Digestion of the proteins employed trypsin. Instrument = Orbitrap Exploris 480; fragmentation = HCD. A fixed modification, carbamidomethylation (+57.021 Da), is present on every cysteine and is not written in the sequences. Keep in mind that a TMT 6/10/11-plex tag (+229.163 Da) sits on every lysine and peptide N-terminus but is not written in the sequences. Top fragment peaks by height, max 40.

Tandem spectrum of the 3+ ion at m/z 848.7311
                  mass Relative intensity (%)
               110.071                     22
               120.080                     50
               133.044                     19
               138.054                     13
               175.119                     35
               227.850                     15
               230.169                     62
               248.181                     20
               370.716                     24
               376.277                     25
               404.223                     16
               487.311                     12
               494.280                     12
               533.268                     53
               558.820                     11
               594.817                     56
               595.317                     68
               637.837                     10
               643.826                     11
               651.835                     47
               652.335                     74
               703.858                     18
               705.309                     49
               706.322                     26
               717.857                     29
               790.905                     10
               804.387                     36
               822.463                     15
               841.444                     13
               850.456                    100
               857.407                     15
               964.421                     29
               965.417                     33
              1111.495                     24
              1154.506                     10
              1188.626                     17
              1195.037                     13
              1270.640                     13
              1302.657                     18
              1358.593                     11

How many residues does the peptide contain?
19 residues long.

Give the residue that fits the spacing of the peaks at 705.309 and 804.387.
A difference of 99.078 is observed; it matches valine (V), residue mass 99.068.

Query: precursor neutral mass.
Evaluating 3 × (m/z − 1.00728) gives 2543.171 Da.

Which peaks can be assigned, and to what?
* 175.119 = y1
* 404.223 = y3
* 533.268 = y4
* 705.309 = y6
* 804.387 = y7
* 964.421 = y8
* 1111.495 = y9
* 370.716 = b4++
* 1188.626 = b8
* 594.817 = b8++
* 1302.657 = b9
* 651.835 = b9++
* 790.905 = b11++
* 822.463 = b5-NH3
* 120.080 = F immonium
* 133.044 = C(cam) immonium
* 230.169 = cleaved tag
* 595.317 = b8++ 13C
* 652.335 = b9++ 13C
* 965.417 = y8 13C

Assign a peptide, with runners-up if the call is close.
QRPEVFSDNMFCVGDETQR - 99%

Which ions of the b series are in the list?
b4, b8, b9 and b11.

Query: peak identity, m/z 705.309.
The peak at m/z 705.309 is y6: the last 6 residues (GDETQR), charge 1+.